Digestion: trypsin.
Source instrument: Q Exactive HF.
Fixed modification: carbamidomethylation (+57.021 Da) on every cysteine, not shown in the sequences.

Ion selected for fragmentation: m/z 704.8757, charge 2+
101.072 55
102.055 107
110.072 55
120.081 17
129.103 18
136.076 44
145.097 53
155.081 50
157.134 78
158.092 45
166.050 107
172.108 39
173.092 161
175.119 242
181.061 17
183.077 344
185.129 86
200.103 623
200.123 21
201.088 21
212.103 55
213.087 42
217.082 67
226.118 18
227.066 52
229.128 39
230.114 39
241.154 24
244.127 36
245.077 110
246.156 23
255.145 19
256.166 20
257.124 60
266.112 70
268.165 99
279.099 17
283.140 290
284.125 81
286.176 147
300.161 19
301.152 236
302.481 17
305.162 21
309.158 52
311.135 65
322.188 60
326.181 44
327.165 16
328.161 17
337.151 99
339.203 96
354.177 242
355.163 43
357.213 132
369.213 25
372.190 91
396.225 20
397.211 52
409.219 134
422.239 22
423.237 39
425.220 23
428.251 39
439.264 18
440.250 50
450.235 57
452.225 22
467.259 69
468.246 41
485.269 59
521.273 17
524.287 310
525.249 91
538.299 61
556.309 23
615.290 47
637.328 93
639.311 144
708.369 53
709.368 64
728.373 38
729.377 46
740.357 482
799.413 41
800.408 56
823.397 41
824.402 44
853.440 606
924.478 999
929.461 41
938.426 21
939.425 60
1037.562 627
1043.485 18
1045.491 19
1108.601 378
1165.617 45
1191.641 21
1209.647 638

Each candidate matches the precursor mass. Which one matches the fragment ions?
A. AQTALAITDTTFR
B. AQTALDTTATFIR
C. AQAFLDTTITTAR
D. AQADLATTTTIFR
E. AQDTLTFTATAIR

A, i.e. AQTALAITDTTFR. Matching the b and y ions to the spectrum gives 16 for A, 9 for B, 4 for C, 4 for D and 3 for E.

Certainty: 0.99
Fragment ions: 101.072 (immonium Q), 120.081 (immonium F), 145.097 (internal TA-CO), 155.081 (internal TA-H2O), 157.134 (internal AL-CO), 158.092 (y1-NH3), 172.108 (a2), 173.092 (internal TA), 175.119 (y1), 183.077 (b2-NH3), 185.129 (internal AL), 200.103 (b2), 212.103 (internal QT-H2O), 217.082 (internal TD), 230.114 (internal QT), 256.166 (internal ALA), 268.165 (internal TAL-H2O), 283.140 (b3-H2O), 284.125 (b3-NH3), 286.176 (internal TAL), 301.152 (b3), 305.162 (y2-NH3), 322.188 (y2), 354.177 (b4-H2O), 355.163 (b4-NH3), 357.213 (internal TALA), 372.190 (b4), 423.237 (y3), 467.259 (b5-H2O), 468.246 (b5-NH3), 485.269 (b5), 524.287 (y4), 538.299 (b6-H2O), 556.309 (b6), 639.311 (y5), 740.357 (y6), 853.440 (y7), 924.478 (y8), 1037.562 (y9), 1108.601 (y10), 1191.641 (y11-H2O), 1209.647 (y11)
Apparently also in the isolation window: SGVAHYLAEDEDDAIDYAR (3+, m/z 703.98): 244.127 (b3), 246.156 (y2), 409.219 (y3), 452.225 (b5), 615.290 (b6), 637.328 (y5), 708.369 (y6), 728.373 (b7), 799.413 (b8), 823.397 (y7), 938.426 (y8), 1043.485 (b10)